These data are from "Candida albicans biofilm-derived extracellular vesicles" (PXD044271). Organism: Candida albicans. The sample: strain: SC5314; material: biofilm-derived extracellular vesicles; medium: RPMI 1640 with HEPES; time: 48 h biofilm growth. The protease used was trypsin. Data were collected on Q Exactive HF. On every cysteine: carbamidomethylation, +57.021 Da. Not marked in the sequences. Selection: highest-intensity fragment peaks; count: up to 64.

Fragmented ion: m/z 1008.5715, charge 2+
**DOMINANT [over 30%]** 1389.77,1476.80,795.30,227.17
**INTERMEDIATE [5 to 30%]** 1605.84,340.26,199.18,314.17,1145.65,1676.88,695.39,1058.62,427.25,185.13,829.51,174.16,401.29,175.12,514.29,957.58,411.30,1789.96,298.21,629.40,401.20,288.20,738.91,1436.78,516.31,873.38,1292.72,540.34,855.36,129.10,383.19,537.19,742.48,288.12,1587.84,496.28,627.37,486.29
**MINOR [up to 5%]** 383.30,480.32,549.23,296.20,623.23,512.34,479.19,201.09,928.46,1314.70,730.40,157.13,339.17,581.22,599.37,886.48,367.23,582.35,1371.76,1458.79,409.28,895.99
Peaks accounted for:
y1	175.12
y2	288.20
y3	401.29
y4	516.31
y5	629.40
y6	742.48
y7	829.51
y8	957.58
y9	1058.62
y10	1145.65
y11	1292.72
y12	1389.77
y12(2+)	695.39
y13	1476.80
y13(2+)	738.91
y14	1605.84
y15	1676.88
y16	1789.96
b2	227.17
b3	340.26
b4	411.30
b5	540.34
b6	627.37
y12-18	1371.76
y13-18	1458.79
y13-17(2+)	730.40
y14-18	1587.84
y16-18(2+)	886.48
a2	199.18
a4	383.30
a5	512.34
a6	599.37
int(LA-28)	157.13
int(LA)	185.13
int(AE)	201.09
int(AES)	288.12
int(ILA)	298.21
int(LAE)	314.17
int(LAES)	401.20
int(ILAE)	427.25
Candidate peptides:
1) LILAESPFSTQSILDLIR (0.99)
Mods: none | Elemental formula: C92H154N22O28 | Matched intensity: 77% | Cleavages seen: 16 of 17 | Observed mass: 2015.128 Da | Residues the ladder does not order: none